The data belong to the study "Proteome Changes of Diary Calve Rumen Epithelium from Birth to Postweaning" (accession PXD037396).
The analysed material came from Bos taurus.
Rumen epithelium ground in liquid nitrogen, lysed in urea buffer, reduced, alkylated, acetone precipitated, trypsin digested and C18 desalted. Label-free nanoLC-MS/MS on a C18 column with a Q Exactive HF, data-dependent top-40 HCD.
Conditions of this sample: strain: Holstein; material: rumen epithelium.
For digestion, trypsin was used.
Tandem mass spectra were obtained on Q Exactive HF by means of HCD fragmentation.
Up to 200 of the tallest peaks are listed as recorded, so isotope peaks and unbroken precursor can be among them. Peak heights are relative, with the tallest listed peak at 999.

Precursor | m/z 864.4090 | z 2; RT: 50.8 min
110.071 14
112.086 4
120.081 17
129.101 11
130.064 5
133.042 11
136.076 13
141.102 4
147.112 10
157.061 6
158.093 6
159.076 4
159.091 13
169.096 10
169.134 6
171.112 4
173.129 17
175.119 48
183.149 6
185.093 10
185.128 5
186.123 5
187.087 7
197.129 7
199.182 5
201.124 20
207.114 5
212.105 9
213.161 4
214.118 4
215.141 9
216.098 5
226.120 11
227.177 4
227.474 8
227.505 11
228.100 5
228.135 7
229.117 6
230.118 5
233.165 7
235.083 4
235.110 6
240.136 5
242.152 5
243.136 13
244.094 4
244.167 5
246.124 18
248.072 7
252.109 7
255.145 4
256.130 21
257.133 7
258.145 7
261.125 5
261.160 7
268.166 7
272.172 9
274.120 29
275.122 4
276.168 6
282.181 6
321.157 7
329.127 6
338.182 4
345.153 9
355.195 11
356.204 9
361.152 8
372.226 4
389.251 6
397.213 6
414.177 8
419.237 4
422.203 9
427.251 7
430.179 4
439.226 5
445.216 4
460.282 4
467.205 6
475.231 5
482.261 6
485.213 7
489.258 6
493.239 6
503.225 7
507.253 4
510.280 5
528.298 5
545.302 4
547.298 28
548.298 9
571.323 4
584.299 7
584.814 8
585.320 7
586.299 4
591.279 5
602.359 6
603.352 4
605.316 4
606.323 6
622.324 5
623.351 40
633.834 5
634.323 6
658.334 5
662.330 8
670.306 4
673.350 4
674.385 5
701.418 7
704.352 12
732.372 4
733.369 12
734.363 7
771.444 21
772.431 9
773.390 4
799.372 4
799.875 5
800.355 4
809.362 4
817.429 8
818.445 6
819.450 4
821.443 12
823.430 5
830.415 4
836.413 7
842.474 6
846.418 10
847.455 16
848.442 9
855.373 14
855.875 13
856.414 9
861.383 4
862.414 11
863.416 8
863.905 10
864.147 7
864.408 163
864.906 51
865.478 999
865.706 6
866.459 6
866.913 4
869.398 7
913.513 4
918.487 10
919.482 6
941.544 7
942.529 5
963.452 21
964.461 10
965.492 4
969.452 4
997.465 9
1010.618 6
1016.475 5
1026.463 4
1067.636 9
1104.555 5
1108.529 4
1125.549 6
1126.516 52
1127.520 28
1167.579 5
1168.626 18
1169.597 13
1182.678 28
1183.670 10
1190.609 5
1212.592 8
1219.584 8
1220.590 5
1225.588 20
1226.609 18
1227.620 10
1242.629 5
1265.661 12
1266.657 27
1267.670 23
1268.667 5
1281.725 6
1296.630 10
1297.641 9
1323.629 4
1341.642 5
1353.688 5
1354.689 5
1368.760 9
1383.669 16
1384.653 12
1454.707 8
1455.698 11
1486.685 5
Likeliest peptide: SWASAVYTEADGAFPR (almost certain, 99%)
Mods: none
Elemental formula: C78H110N20O25
Monoisotopic mass: 1726.7951 Da
Cleavages seen: 13 of 15
Species: Bos taurus
Precursor neutral mass: 1726.803 Da
Annotated peaks:
175.119 → y1+ +R
272.172 → y2+ +P
419.237 → y3+ +F
547.298 → y5+ +GA
662.330 → y6+ +D
733.369 → y7+ +A
862.414 → y8+ +E
963.452 → y9+ +T
1126.516 → y10+ +Y
1225.588 → y11+ +V
1296.630 → y12+ +A
1383.669 → y13+ +S
1454.707 → y14+ +A
274.120 → b2+ +SW
345.153 → b3+ +A
503.225 → b5+ +SA
158.093 → y1-NH3+
255.145 → y2-NH3+
1108.529 → y10-H2O+
414.177 → b4-H2O+
485.213 → b5-H2O+
246.124 → a2+
475.231 → a5+
864.408 → precursor++
240.136 → int SAV-H2O
244.094 → int ADG
258.145 → int SAV
112.086 → immonium R-NH3
120.081 → immonium F
136.076 → immonium Y
159.091 → immonium W
275.122 → b2+ isotope
548.298 → y5+ isotope
863.416 → y8+ isotope
864.906 → precursor++ isotope
964.461 → y9+ isotope
1127.520 → y10+ isotope
1297.641 → y12+ isotope
1455.698 → y14+ isotope